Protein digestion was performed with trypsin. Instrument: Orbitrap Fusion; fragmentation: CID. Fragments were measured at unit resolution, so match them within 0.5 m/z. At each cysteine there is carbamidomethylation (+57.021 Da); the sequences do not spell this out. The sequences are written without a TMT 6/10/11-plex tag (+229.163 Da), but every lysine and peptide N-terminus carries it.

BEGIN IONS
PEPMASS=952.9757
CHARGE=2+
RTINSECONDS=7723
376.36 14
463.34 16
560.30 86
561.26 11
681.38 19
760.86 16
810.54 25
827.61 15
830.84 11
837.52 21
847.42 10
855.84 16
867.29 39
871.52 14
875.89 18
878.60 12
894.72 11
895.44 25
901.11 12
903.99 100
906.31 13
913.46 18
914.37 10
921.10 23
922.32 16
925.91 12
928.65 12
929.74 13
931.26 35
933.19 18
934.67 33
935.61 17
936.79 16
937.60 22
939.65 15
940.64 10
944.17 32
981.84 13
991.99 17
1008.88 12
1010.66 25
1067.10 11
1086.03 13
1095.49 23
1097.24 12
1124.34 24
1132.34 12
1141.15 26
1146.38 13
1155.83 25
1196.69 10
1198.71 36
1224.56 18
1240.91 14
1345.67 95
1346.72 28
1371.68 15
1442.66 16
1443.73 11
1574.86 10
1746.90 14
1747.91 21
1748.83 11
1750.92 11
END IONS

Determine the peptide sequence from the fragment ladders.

Taking the precursor at m/z 952.9757 with its charge of 2+, we get a neutral mass of 1903.937 Da.

We read the y series from the C-terminus, starting from water plus a proton (19.018):
y1 376.36: +357.34 = K(+229.16)
y2 463.34: +86.98 = S
y4 681.38: +218.04 = a mass that would fit A + F, or A + M(+15.99), or M + S
y5 810.54: +129.16 = E
y6 939.65: +129.11 = E
y7 1010.66: +71.01 = A
y9 1198.71: +188.05 = a mass that would fit G + M, or S + T
y10 1345.67: +146.96 = F
y12 1574.86: +229.19 = a mass that would fit D + N, or Q + T
What remains between the final y ion and the whole peptide (MH+)? 330.08 = T with the terminal +229.16

The b ladder begins at 1.007 (a proton) and is read from the N-terminus:
b ion 560.30: +559.29 = an unresolved gap
b ion 895.44: +335.14 = an unresolved gap
b ion 1095.49: +200.05 = a mass that would fit A + E, or L/I + S, or T + V
b ion 1224.56: +129.07 = E
b ion 1371.68: +147.12 = F
b ion 1442.66: +70.98 = A
Step from the last b ion to MH+ less water: 444.27 = a mass that would fit K(+229.16) + S

Putting the steps together: T{229.19}F{188.05}AEEFASK. This is not a full sequence.

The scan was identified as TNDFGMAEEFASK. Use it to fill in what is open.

ND weighs 229.070, for the gap of 229.19.
GM weighs 188.062, for the gap of 188.05.
Its calculated mass is 1903.939 Da, and the precursor gives 1903.937.

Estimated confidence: 99%
Ion assignments: 1345.67 -> y10+; 560.30 -> b3+; 1198.71 -> y9+; 944.17 -> prec-H2O++; 1346.72 -> y10+ M+1; 895.44 -> b6+; 1010.66 -> y7+; 810.54 -> y5+; 1095.49 -> b8+; 681.38 -> y4+; 1224.56 -> b9+; 463.34 -> y2+; 1442.66 -> b11+; 1371.68 -> b10+; 939.65 -> y6+; 376.36 -> y1+; 561.26 -> b3+ M+1; 940.64 -> y6+ M+1; 1574.86 -> y12+